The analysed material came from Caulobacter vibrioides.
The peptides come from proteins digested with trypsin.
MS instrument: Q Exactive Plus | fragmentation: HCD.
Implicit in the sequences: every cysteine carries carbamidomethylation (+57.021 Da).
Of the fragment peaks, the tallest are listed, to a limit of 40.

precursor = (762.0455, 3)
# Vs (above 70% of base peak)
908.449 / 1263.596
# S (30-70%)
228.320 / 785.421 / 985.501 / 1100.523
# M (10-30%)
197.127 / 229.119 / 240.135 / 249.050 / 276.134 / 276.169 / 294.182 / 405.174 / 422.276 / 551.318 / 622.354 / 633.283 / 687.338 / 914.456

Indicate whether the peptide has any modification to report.
No modifications to list.

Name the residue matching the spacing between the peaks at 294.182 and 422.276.
Gap of 128.094 observed, consistent with residue mass 128.095 for lysine (K).

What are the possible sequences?
  FKDIFQEIYDAEYAEKFK - secure

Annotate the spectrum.
294.182,y2
422.276,y3
551.318,y4
622.354,y5
785.421,y6
914.456,y7
985.501,y8
1100.523,y9
1263.596,y10
276.169,b2
908.449,b7
229.119,internal DI
276.134,internal FQ
405.174,internal FQE